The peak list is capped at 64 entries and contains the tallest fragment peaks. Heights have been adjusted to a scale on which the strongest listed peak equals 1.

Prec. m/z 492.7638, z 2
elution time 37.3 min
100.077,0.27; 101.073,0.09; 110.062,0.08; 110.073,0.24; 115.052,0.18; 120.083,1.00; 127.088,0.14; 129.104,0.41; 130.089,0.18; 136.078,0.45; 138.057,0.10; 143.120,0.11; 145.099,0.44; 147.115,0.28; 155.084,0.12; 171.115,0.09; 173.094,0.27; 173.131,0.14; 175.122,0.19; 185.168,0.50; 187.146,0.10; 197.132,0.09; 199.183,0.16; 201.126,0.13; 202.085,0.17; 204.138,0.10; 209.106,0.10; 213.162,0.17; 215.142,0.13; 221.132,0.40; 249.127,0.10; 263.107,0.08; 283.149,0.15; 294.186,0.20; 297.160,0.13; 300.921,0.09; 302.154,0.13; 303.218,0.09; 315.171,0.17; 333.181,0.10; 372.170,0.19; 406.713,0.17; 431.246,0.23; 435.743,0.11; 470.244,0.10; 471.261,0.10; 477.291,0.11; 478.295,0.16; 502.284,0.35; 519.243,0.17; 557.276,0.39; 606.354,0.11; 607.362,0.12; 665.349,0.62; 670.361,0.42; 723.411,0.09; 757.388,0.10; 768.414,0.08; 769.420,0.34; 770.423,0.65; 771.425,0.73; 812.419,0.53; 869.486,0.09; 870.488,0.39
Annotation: 147.115 y1 +K, 204.138 y2 +G, 333.181 y3 +E, 470.244 y4 +H, 557.276 y5 +S, 670.361 y6 +L, 870.488 y8 +SL, 435.743 y8++, 115.052 b1 +[Carbamyl]-A, 202.085 b2 +S, 315.171 b3 +L, 129.104 y1-H2O, 130.089 y1-NH3, 297.160 b3-H2O, 110.073 H immonium
Top hit: [Carbamyl]-ASLLSHEGK
Chance of being right: 0.80
Next best: none found

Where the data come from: Recorded for this sample: material: bacterial cells; medium: meat simulation medium; time: exponential growth phase. Proteins were digested with trypsin. Spectra were acquired by HCD fragmentation; the instrument was Q Exactive HF-X.